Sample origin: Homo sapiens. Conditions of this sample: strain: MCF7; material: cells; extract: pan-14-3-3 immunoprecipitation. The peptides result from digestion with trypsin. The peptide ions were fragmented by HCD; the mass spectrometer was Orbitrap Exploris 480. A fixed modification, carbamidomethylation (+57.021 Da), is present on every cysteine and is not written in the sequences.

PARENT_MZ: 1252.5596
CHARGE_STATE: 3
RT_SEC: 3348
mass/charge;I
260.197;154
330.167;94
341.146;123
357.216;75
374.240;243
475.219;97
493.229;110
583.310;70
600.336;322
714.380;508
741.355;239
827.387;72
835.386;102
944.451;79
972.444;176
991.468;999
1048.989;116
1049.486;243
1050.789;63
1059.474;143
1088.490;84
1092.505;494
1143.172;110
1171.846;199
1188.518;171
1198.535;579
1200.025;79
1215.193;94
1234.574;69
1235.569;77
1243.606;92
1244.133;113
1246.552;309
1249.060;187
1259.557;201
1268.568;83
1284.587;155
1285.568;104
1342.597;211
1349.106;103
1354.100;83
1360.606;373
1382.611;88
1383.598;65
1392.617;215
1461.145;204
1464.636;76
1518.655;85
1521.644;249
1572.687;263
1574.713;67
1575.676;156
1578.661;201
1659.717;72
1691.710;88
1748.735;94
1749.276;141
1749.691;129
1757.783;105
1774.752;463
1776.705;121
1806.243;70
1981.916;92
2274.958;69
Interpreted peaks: 991.468 -> y18++, 1198.535 -> y22++, 714.380 -> y6, 1092.505 -> y20++, 1774.752 -> b16, 1360.606 -> b12, 600.336 -> y5, 1246.552 -> precursor-H2O+++, 1572.687 -> b14, 1521.644 -> b28++, 1049.486 -> y9, 374.240 -> y3, 741.355 -> y12++, 1392.617 -> y26++, 1342.597 -> b12-H2O, 1461.145 -> y27++, 1259.557 -> b11, 1578.661 -> b29++, 1171.846 -> y32+++, 1249.060 -> y23++, 972.444 -> b8, 1188.518 -> b10, 1575.676 -> y29++, 1284.587 -> y24++, 260.197 -> y2, 1059.474 -> b9, 341.146 -> internal NPE, 1048.989 -> y19++, 493.229 -> b4, 1349.106 -> y25++, 835.386 -> b7, 475.219 -> b4-H2O, 330.167 -> b3, 1748.735 -> b32++, 1981.916 -> y18, 1382.611 -> b26++, 1691.710 -> b31++, 1518.655 -> y28++, 1354.100 -> b25++, 944.451 -> a8, 357.216 -> y3-NH3, 827.387 -> y14++, 1659.717 -> b15, 583.310 -> y5-NH3, 2274.958 -> b22, 1383.598 -> y26-H2O++
Candidates:
* IESYLNDHSEATPDSN(+0.98)GSALGDRFEGYDNPENLK (prob. 99%)
Matched intensity: 85%
Bonds covered: 22 of 33
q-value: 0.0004
Protein: Protein FAM83B (FAM83B, Q5T0W9)
Position in protein: 497-530
Precursor neutral mass: 3754.657 Da